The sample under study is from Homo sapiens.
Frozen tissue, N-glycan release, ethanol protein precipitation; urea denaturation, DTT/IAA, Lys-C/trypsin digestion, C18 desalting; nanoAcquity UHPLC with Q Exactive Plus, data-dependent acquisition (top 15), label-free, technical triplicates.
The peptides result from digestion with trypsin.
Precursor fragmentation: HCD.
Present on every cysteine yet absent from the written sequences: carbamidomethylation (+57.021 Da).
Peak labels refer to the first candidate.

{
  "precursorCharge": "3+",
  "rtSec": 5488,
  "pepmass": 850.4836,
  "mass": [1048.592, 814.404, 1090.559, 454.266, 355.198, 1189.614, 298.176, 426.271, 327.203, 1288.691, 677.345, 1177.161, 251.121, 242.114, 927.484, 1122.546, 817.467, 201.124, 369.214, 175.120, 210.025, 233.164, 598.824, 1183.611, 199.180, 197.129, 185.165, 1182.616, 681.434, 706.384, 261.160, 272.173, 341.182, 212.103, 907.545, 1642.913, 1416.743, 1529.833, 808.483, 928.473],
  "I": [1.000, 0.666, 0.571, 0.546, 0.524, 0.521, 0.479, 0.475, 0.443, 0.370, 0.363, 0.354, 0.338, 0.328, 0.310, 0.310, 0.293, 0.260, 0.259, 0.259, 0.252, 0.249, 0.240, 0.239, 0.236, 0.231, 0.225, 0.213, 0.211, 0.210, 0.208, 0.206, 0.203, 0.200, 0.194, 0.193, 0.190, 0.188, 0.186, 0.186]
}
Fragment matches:
- b2, 197.13
- int. PSG, 242.11
- int. QVV, 327.20
- b4, 341.18
- int. PSGL, 355.20
- a5, 426.27
- b5, 454.27
- y6, 677.35
- y7, 814.40
- y8, 927.48
- y18²⁺, 1048.59
- y9, 1090.56
- y21²⁺, 1177.16
- y10, 1189.61
- y11, 1288.69
- y12, 1416.74
- y13, 1529.83
- y14, 1642.91
Potential peptides:
1. VPSGLPDLKLLQVVYLHSNN[+0.9840]ITK (confidence 0.55)
2. VPSGLPDLKLLQVVYLHSN[+0.9840]NITK (confidence 0.45)
Too few site-determining ions to place the modification firmly.
Organism: Homo sapiens